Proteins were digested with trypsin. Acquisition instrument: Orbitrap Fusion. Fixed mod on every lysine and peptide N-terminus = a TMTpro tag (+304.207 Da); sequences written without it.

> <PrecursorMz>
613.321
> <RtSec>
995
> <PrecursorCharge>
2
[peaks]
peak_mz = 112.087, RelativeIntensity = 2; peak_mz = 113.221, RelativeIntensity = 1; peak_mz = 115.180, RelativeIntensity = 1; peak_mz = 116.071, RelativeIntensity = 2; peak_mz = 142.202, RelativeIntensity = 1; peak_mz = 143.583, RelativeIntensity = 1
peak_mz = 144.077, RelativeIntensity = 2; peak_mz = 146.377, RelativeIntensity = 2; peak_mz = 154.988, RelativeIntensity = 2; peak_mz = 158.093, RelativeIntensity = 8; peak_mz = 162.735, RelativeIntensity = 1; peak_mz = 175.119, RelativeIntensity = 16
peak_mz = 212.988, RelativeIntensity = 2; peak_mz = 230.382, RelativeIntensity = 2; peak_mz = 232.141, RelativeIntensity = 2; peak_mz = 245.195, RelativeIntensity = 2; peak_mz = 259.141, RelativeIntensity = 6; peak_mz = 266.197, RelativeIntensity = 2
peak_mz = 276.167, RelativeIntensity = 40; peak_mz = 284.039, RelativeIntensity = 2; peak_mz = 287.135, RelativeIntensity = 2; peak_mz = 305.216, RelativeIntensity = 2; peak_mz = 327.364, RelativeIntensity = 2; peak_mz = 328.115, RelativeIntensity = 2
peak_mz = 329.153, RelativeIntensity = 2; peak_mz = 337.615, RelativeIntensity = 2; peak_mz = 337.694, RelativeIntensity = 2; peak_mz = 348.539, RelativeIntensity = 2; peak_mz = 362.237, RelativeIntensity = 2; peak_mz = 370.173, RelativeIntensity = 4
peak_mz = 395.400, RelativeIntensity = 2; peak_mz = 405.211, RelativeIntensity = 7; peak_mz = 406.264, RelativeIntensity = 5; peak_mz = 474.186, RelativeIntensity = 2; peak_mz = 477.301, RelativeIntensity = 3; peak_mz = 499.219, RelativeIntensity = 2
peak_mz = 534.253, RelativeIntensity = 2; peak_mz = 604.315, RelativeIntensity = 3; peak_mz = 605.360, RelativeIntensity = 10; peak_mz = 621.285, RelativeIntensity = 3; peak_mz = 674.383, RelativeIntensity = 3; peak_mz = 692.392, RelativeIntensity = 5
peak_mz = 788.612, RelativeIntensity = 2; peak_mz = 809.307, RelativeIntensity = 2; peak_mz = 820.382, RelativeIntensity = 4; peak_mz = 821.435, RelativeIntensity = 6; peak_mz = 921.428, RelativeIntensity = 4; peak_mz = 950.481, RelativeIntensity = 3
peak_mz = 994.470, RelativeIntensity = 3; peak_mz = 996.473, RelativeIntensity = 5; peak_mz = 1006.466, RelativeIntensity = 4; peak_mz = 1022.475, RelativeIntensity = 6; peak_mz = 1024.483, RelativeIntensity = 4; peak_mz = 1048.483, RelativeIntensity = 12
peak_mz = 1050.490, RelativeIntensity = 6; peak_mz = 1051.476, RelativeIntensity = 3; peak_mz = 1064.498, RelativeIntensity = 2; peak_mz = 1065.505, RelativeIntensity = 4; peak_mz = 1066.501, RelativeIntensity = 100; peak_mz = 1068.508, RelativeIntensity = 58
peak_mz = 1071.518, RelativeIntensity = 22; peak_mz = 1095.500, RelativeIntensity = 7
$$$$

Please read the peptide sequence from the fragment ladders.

Precursor: m/z 613.321; charge: 2+; neutral mass: 1224.627 Da.

y-ion ladder, read starting at the C-terminus, from H2O plus a proton (19.018):
y1 175.119: +156.101 = R
y2 276.167: +101.048 = T
y3 405.211: +129.044 = E
y4 534.253: +129.042 = E
y5 621.285: +87.032 = S
y7 820.382: +199.097 = a gap consistent with A + Q
Final y -> MH+: 405.25 = T with the terminal +304.21

b series from the N-terminal end, starting value H+ (1.007):
b1 406.264: +405.257 = T with the terminal +304.21
b2 477.301: +71.037 = A
b3 605.360: +128.059 = Q
b4 692.392: +87.032 = S
b5 821.435: +129.043 = E
b6 950.481: +129.046 = E
Beyond the last b ion, up to the whole peptide (MH+, less water): 257.14 = a gap consistent with R + T

Matched to TAQSEETR, 1224.627 Da calc.

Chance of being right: 0.99
Fragment annotation:
imm. R-17	112.087
y1-17	158.093
y1	175.119
y2-17	259.141
y2	276.167
internal-AQS	287.135
cleaved tag	305.216
y3	405.211
b1	406.264
internal-QSEE	474.186
b2	477.301
y4	534.253
prec-18(2+)	604.315
b3	605.360
y5	621.285
b4-18	674.383
b4	692.392
y7	820.382
b5	821.435
b6	950.481